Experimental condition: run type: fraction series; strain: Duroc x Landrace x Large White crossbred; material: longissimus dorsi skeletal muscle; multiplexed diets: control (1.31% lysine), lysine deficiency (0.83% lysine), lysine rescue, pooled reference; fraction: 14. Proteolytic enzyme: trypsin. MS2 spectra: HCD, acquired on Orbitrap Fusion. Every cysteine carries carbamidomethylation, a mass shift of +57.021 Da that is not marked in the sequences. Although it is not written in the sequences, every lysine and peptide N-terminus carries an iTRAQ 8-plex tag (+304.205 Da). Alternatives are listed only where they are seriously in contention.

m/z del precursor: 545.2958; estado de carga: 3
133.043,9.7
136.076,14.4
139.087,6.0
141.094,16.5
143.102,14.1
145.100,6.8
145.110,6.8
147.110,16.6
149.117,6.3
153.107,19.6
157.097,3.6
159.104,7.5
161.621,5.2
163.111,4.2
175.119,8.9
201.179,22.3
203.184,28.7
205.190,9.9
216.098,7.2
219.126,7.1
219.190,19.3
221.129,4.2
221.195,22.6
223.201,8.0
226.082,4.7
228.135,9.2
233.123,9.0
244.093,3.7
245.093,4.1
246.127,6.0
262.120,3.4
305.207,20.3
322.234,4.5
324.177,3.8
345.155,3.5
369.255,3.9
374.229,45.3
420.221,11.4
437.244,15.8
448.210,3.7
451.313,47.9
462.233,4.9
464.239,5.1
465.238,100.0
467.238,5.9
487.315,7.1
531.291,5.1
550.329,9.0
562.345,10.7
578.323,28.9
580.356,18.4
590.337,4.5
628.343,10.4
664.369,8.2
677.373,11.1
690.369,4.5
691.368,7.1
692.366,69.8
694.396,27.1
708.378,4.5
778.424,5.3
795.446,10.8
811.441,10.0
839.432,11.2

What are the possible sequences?
CINFTNEK 0.99

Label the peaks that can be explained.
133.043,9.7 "imm(C(cam))"
136.076,14.4 "n/a"
139.087,6.0 "n/a"
141.094,16.5 "n/a"
143.102,14.1 "n/a"
145.100,6.8 "n/a"
145.110,6.8 "n/a"
147.110,16.6 "n/a"
149.117,6.3 "n/a"
153.107,19.6 "n/a"
157.097,3.6 "n/a"
159.104,7.5 "n/a"
161.621,5.2 "n/a"
163.111,4.2 "n/a"
175.119,8.9 "n/a"
201.179,22.3 "n/a"
203.184,28.7 "n/a"
205.190,9.9 "n/a"
216.098,7.2 "internal TN"
219.126,7.1 "n/a"
219.190,19.3 "n/a"
221.129,4.2 "n/a"
221.195,22.6 "n/a"
223.201,8.0 "n/a"
226.082,4.7 "internal NE-H2O"
228.135,9.2 "internal IN"
233.123,9.0 "n/a"
244.093,3.7 "internal NE"
245.093,4.1 "n/a"
246.127,6.0 "n/a"
262.120,3.4 "n/a"
305.207,20.3 "n/a"
322.234,4.5 "n/a"
324.177,3.8 "n/a"
345.155,3.5 "n/a"
369.255,3.9 "n/a"
374.229,45.3 "n/a"
420.221,11.4 "n/a"
437.244,15.8 "a1"
448.210,3.7 "n/a"
451.313,47.9 "y1"
462.233,4.9 "n/a"
464.239,5.1 "n/a"
465.238,100.0 "b1"
467.238,5.9 "n/a"
487.315,7.1 "n/a"
531.291,5.1 "n/a"
550.329,9.0 "a2"
562.345,10.7 "y2-H2O"
578.323,28.9 "b2"
580.356,18.4 "y2"
590.337,4.5 "n/a"
628.343,10.4 "n/a"
664.369,8.2 "a3"
677.373,11.1 "y3-NH3"
690.369,4.5 "n/a"
691.368,7.1 "n/a"
692.366,69.8 "b3"
694.396,27.1 "y3"
708.378,4.5 "n/a"
778.424,5.3 "y4-NH3"
795.446,10.8 "y4"
811.441,10.0 "a4"
839.432,11.2 "b4"

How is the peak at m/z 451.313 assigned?
At m/z 451.313 the ion is y1, which denotes the last residue (K), charge 1+.

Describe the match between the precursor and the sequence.
Since the calculated m/z is 545.2991, the error works out to -6.1 ppm.

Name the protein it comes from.
Myosin-2 (MYH2, Q9TV63), residues 480 to 487; it is shared, with other genes numbering 55.